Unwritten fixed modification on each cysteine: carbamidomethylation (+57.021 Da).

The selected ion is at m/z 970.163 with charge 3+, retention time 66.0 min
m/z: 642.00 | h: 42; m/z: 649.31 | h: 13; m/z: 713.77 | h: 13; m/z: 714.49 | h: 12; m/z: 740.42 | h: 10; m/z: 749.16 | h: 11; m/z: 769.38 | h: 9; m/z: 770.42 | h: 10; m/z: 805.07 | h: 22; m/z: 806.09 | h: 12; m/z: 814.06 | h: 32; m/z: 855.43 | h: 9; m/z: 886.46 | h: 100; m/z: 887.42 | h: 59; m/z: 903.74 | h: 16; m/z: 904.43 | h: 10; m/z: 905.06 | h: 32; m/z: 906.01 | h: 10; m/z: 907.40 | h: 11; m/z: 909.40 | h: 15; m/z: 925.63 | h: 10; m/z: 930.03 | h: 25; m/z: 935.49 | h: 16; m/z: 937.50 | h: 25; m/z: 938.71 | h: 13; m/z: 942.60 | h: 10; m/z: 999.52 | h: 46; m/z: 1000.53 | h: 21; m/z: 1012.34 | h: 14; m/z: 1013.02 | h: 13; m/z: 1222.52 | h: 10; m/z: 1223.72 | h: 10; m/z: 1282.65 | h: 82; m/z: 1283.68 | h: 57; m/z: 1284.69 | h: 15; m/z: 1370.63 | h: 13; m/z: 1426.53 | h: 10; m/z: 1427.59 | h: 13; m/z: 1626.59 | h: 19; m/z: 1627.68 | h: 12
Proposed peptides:
1. SLPANVHSMGDLFQEPSVLPSIDVVEK, probability 90%
PTMs: none; Calculated monoisotopic mass: 2907.4688 Da; Matched intensity: 68%; Backbone bonds with an ion: 8 of 26; From protein: Aminopeptidase (TCDM_05225, V5BNS5); Protein positions: 117-143; Species: Trypanosoma cruzi; Precursor neutral mass: 2907.467 Da
Peak labels:
886.46  y8
999.52  y9 +L
1282.65  y12 +PSV
642.00  y12^2
770.42  y14^2 +QE
903.74  y25^3
937.50  b9
1222.52  b12 +GDL
749.16  b14^2 +FQ
1626.59  b15 +E
814.06  b15^2
1012.34  b19^2
740.42  b14-H2O^2
805.07  b15-H2O^2
909.40  a9
887.42  y8 iso1
1000.53  y9 iso1
1283.68  y12 iso1
1627.68  b15 iso1

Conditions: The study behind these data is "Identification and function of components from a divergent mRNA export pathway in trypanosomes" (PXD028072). organism=Trypanosoma cruzi Dm28c. The sample: strain: Dm28c; treatment: pull-down bait TcSub2. Peptides were produced with trypsin as the protease. Mass spectrometer: LTQ Orbitrap XL ETD. MS2 resolution: low (0.5 m/z tolerance).